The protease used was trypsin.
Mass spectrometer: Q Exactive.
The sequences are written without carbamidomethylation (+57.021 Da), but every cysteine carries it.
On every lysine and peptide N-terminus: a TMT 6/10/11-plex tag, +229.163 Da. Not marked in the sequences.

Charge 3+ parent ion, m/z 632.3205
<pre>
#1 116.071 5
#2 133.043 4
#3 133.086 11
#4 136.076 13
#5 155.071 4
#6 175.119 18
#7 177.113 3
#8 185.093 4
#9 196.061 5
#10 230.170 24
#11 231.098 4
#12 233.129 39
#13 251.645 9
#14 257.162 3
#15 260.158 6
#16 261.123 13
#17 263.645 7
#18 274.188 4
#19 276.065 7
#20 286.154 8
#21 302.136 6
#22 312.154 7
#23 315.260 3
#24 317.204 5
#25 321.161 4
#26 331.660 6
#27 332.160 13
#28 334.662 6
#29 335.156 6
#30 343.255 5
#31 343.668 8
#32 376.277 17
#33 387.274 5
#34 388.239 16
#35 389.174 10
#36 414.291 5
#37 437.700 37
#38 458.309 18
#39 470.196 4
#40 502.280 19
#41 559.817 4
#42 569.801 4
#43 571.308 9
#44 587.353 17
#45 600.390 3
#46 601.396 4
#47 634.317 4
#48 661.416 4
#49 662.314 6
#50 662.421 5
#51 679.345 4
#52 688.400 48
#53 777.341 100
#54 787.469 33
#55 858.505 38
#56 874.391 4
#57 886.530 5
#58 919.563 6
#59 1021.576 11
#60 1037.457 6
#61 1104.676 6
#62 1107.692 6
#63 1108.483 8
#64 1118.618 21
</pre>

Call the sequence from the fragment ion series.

The precursor, m/z 632.3205 with charge state 3+, has neutral mass 1893.940 Da.

y ions read from the C-terminal end; the starting point is water plus a proton (19.018):
y1 175.119: +156.101 = R
y2 274.188: +99.069 = V
y3 387.274: +113.086 = L/I
y4 458.309: +71.035 = A
y5 587.353: +129.044 = E
y6 688.400: +101.047 = T
y7 787.469: +99.069 = V
y8 858.505: +71.036 = A
y9 1021.576: +163.071 = Y
y10 1118.618: +97.042 = P
Last y -> MH+ (whole peptide): 776.33 = a gap, left open

b series read N-terminus first; origin at a proton (1.007):
b1 317.204: +316.197 = S with the terminal +229.16
b2 388.239: +71.035 = A
b3 502.280: +114.041 = N
b4 662.314: +160.034 = C(+57.02)
b5 777.341: +115.027 = D
b6 874.391: +97.050 = P
b7 1037.457: +163.066 = Y
b8 1108.483: +71.026 = A

The spectrum is assigned to SANCDPYAVTEAIVR, calculated mass 1893.946 Da. The mass differences alone cannot distinguish L from I.

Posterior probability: 99%
Fragment matches: {"133.043": "imm C(cam)", "136.076": "imm Y", "175.119": "y1", "230.170": "intact tag", "231.098": "TE internal", "233.129": "PY-28 internal", "257.162": "y2-17", "261.123": "PY internal", "274.188": "y2", "276.065": "CD internal", "302.136": "TEA internal", "317.204": "b1", "332.160": "PYA internal", "387.274": "y3", "388.239": "b2", "458.309": "y4", "502.280": "b3", "559.817": "y10^2", "587.353": "y5", "634.317": "a4", "662.314": "b4", "688.400": "y6", "777.341": "b5", "787.469": "y7", "858.505": "y8", "874.391": "b6", "1021.576": "y9", "1037.457": "b7", "1108.483": "b8", "1118.618": "y10"}